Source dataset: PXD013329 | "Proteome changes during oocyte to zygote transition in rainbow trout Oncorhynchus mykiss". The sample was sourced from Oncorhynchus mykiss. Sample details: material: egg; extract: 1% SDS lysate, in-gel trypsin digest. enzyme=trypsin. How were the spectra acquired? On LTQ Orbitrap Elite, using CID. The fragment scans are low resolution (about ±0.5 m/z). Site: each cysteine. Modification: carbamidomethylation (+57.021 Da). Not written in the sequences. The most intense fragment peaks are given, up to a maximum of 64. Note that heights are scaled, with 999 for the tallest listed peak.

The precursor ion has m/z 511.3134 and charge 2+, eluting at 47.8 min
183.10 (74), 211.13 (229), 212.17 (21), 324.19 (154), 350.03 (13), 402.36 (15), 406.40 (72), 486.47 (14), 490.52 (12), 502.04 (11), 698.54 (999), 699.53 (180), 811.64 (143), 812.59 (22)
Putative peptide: PLIPAQGVAR
Match confidence: 80%
Precursor neutral mass: 1020.612 Da
Peak identities: y4 402.36 | y7 698.54 | y8 811.64 | y8++ 406.40 | b2 211.13 | b3 324.19 | a2 183.10 | y7 13C 699.53 | y8 13C 812.59